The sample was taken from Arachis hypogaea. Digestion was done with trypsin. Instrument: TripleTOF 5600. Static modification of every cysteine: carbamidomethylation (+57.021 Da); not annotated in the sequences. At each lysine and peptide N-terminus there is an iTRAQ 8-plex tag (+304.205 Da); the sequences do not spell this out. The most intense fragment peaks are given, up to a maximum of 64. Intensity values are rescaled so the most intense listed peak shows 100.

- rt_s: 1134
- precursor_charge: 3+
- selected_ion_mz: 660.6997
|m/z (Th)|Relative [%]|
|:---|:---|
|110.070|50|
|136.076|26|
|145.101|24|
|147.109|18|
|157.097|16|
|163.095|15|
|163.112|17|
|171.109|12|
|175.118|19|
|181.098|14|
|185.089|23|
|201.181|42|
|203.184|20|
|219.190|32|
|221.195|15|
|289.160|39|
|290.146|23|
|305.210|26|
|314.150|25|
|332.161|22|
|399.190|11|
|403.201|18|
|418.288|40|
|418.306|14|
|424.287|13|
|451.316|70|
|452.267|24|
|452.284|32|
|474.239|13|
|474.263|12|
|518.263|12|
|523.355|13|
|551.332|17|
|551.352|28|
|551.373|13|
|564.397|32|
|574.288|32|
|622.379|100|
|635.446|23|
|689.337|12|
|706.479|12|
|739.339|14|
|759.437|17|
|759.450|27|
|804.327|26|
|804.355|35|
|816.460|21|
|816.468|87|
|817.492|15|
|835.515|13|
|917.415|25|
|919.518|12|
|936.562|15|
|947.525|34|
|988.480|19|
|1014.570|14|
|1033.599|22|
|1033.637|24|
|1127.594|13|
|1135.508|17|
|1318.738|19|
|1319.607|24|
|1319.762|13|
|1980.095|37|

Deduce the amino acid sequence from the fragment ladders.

Precursor m/z 660.6997 at 3+ works out to 1979.077 Da neutral mass.

Take water plus a proton (19.018) as the start and read the y series from the C-terminus:
y1 451.316: +432.298 = K(+304.21)
y2 564.397: +113.081 = L/I
y3 635.446: +71.049 = A
y4 706.479: +71.033 = A
y5 835.515: +129.036 = E
y6 936.562: +101.047 = T
Spacing between the final y ion and MH+: 1043.52 = a gap that this step does not resolve

b ions read from the N-terminal end; the starting point is a proton (1.007):
b1 452.284: +451.277 = F with the terminal +304.21
b2 551.352: +99.068 = V
b3 622.379: +71.027 = A
b4 759.450: +137.071 = H
b5 816.468: +57.018 = G
b6 947.525: +131.057 = M

Between the cleavages of b 947.525 and y 936.562, by the precursor mass: 97.00 = P

It matches FVAHGMPTEAALK, which is 1979.112 Da by calculation. These steps cannot tell L from I.

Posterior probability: 99%
Peak assignments: y1 +K at 451.32 | y2 +L at 564.40 | y3 +A at 635.45 | y4 +A at 706.48 | y5 +E at 835.52 | y6 +T at 936.56 | y7 +P at 1033.64 | b1 +F at 452.28 | b2 +V at 551.35 | b3 +A at 622.38 | b4 +H at 759.45 | b5 +G at 816.47 | b6 +M at 947.53 | b6(2+) at 474.26 | b8-H2O at 1127.59 | a1 at 424.29 | a2 at 523.36 | a6 at 919.52 | internal-PTEA at 399.19 | immonium H at 110.07